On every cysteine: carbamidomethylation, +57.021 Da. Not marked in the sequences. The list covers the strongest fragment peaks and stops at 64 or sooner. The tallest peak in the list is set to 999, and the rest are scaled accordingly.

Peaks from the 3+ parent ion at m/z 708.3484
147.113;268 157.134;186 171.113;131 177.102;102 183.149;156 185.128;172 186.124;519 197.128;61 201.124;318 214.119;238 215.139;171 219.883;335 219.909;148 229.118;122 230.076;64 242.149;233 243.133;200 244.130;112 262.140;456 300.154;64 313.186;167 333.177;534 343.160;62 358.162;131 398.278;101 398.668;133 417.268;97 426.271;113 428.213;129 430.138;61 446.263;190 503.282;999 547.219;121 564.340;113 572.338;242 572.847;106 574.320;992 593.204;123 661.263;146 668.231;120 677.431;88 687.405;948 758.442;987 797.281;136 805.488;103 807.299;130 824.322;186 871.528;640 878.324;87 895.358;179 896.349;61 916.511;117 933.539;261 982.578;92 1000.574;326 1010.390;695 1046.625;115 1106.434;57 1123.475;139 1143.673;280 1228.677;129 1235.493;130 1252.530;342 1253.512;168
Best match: NVEGM[+15.9949]NYADIEIALAGLADK
Posterior probability: 99%
Modifications: oxidation on M5
Molecular formula: C91H147N23O33S
Theoretical neutral mass: 2122.0252 Da
Intensity explained: 73%
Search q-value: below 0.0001
From protein: Dihydrolipoyllysine-residue succinyltransferase component of 2-oxoglutarate dehydrogenase complex, mitochondrial (Dlst, Q9VGQ1)
Protein positions: 349-368
Taxon: Drosophila melanogaster
Order not fixed by the main ion series: N1-V2, G4-M5
Matched peaks:
147.113;268[y1] 157.134;186[IA-CO internal] 171.113;131[GL internal] 177.102;102[?] 183.149;156[?] 185.128;172[IA internal] 186.124;519[a2] 197.128;61[?] 201.124;318[VE-CO internal] 214.119;238[b2] 215.139;171[IE-CO internal] 219.883;335[?] 219.909;148[?] 229.118;122[VE internal] 230.076;64[?] 242.149;233[LAG internal] 243.133;200[IE internal] 244.130;112[y2-H2O] 262.140;456[y2] 300.154;64[ADI internal] 313.186;167[ALAG internal] 333.177;534[y3] 343.160;62[b3] 358.162;131[DIE internal] 398.278;101[?] 398.668;133[?] 417.268;97[?] 426.271;113[?] 428.213;129[?] 430.138;61[?] 446.263;190[y4] 503.282;999[y5] 547.219;121[b5] 564.340;113[?] 572.338;242[?] 572.847;106[?] 574.320;992[y6] 593.204;123[?] 661.263;146[b6] 668.231;120[?] 677.431;88[?] 687.405;948[y7] 758.442;987[y8] 797.281;136[?] 805.488;103[?] 807.299;130[b7-NH3] 824.322;186[b7] 871.528;640[y9] 878.324;87[?] 895.358;179[b8] 896.349;61[?] 916.511;117[?] 933.539;261[?] 982.578;92[?] 1000.574;326[y10] 1010.390;695[b9] 1046.625;115[?] 1106.434;57[?] 1123.475;139[b10] 1143.673;280[?] 1228.677;129[y12] 1235.493;130[b11-NH3] 1252.530;342[?] 1253.512;168[?]

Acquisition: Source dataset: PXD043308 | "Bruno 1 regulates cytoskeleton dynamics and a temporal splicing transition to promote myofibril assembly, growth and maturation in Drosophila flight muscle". The material is from Drosophila melanogaster. Experimental condition: material: flight muscle. Digestion protease: trypsin. Setup: Q Exactive HF, HCD.